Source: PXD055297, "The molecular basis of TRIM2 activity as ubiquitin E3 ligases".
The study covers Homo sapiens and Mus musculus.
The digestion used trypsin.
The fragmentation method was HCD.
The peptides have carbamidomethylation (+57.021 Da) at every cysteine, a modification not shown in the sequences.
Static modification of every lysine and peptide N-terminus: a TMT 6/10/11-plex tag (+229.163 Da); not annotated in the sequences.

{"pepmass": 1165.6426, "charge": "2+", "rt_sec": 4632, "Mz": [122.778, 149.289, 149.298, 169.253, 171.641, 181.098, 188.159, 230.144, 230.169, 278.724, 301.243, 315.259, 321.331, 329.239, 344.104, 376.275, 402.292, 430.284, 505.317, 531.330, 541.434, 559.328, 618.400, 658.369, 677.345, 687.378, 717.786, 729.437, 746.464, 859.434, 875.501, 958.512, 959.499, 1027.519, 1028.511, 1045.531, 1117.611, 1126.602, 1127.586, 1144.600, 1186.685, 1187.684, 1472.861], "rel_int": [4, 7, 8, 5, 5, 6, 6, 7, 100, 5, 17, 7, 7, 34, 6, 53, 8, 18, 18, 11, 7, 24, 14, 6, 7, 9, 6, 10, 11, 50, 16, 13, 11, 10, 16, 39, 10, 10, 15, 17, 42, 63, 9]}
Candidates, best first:
1) VTEQGDVSVPTLEQLEK | 99%
Mods: only the fixed ones
Chemical formula: C96[13C]8H174N22[15N]2O35
Monoisotopic mass: 2329.2783 Da
Matched intensity: 74%
Protein match: Mevalonate kinase (Mvk, Q3UEB4)
Position in protein: 86-102
Organism: Mus musculus
Marked peaks:
  376.28 y1
  505.32 y2
  618.40 y3
  746.46 y4
  875.50 y5
  1186.69 y8
  329.24 b1
  430.28 b2
  559.33 b3
  687.38 b4
  859.43 b6
  958.51 b7
  1045.53 b8
  1144.60 b9
  729.44 y4-NH3
  1027.52 b8-H2O
  1028.51 b8-NH3
  1126.60 b9-H2O
  1127.59 b9-NH3
  301.24 a1
  402.29 a2
  531.33 a3
  230.17 intact tag